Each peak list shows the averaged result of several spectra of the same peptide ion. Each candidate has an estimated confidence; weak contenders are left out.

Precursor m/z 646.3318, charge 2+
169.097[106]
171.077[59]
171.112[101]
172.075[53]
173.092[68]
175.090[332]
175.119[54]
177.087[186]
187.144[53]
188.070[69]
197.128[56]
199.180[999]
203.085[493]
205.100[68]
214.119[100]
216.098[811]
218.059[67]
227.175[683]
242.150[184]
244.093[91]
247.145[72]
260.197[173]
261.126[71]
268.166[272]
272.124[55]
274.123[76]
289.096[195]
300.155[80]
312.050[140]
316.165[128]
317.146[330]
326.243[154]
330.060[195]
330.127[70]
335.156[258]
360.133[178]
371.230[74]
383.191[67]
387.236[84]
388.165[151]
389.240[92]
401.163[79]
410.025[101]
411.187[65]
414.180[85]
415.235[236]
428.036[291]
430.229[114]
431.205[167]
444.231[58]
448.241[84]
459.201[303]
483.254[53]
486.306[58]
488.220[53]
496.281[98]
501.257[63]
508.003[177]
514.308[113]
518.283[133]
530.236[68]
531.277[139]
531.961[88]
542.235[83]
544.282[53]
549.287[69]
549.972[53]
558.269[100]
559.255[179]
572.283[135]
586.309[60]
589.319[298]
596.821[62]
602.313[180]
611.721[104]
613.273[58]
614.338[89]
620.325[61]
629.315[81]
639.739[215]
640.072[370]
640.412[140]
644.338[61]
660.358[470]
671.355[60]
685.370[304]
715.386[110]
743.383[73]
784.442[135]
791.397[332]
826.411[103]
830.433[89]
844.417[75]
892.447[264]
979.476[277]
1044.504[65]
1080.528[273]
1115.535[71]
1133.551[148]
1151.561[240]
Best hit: AMLQDIATLTGGT 99%
PTMs: none
Elemental formula: C54H94N14O20S
Theoretical neutral mass: 1290.6490 Da
Order not shown by the fragments: A1-M2, L3-Q4, T10-G11, G12-T13
What each peak is:
175.09 a2
177.09 y2
203.09 b2
216.10 y3-H2O
300.16 int(DIA)
317.15 y4-H2O
335.16 y4
430.23 y5-H2O
444.23 b4
448.24 y5
488.22 int(MLQD)
531.28 y6-H2O
549.29 y6
559.26 b5
602.31 y7-H2O
620.33 y7
715.39 a7
743.38 b7
826.41 b8-H2O
830.43 y9-H2O
844.42 b8

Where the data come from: Organism(s): Escherichia coli. Fragmentation technique: HCD.